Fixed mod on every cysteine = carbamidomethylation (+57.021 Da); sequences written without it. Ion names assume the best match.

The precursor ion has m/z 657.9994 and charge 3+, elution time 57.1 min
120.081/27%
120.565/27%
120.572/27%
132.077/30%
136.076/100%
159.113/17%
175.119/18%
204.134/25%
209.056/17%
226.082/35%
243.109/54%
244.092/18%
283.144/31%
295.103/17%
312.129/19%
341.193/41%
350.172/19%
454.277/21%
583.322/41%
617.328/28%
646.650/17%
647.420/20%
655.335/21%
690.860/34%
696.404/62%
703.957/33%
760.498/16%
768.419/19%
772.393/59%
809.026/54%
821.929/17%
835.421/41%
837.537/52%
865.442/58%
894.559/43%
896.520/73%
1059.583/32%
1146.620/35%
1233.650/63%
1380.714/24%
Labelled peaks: 120.08 is immonium F; 136.08 is immonium Y; 204.13 is y2; 226.08 is b2-NH3; 243.11 is b2; 312.13 is b3-H2O; 341.19 is y3; 350.17 is int. SVY; 454.28 is y4; 583.32 is y5; 617.33 is y11++; 690.86 is y12++; 696.40 is y6; 772.39 is y13++; 821.93 is y14++; 865.44 is y15++; 896.52 is y8; 1059.58 is y9; 1146.62 is y10; 1233.65 is y11; 1380.71 is y12
Putative IDs:
1) NQSVYFSSYSLLELHGK (firm, 99%)
Formula: C90H134N22O28
Calculated mass: 1970.9738 Da
Mass error: +1.3 ppm
Intensity explained: 63%
Cleavages seen: 13 of 16
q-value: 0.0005
Residues the ladder does not order: N1-Q2, S10-L11, G16-K17

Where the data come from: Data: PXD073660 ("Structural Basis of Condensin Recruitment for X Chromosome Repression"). The material is from Caenorhabditis elegans. Recorded for this sample: treatment: BS3 cross-linking; dose: 0.5 mM BS3; extract: in-gel trypsin digest of cross-linked bands. Protease used: trypsin. Mass spectrometer used: Orbitrap Ascend.